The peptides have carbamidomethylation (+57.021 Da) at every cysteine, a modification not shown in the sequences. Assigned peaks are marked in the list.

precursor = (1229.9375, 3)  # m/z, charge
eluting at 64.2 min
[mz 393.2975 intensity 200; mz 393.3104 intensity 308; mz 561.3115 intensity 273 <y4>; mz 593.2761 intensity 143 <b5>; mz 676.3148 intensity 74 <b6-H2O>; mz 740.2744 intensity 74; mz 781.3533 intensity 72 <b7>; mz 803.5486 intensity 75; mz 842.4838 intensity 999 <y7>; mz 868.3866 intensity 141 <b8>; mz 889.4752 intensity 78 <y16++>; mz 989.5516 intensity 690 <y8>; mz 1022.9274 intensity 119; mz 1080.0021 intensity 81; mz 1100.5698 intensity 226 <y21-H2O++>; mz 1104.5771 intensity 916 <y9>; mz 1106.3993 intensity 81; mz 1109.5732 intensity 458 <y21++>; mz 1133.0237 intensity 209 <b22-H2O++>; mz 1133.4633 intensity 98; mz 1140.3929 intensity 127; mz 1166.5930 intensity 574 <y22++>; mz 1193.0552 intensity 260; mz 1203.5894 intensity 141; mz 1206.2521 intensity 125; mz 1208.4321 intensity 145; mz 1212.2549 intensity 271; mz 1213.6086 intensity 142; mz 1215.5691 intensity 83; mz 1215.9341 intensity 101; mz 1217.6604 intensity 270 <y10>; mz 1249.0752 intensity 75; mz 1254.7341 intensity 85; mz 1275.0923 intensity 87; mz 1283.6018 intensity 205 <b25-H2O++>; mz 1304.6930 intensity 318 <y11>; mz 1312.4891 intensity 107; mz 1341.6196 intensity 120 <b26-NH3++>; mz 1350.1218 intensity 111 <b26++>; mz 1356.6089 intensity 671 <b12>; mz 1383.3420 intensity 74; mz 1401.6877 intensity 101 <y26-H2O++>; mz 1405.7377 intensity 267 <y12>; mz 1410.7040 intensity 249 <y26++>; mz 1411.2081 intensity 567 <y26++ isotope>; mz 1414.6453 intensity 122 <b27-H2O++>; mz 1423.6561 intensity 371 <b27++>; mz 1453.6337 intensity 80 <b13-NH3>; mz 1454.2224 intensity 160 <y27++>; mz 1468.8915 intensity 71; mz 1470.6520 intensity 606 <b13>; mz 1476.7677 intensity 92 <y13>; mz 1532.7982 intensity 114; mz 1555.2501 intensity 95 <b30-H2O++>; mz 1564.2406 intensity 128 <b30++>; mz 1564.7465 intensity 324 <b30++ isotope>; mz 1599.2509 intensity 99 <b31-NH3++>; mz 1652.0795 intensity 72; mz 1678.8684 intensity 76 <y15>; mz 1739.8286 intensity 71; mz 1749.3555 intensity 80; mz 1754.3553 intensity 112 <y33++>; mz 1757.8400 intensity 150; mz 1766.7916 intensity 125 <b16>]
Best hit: (+43.01)-HNIGQTSSPDIYNPQAGSVTTATSLDFPALSWLR - 45%
Measured neutral mass: 3686.791 Da

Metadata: Proteins were proteolysed with trypsin. Measured on LTQ Orbitrap (CID).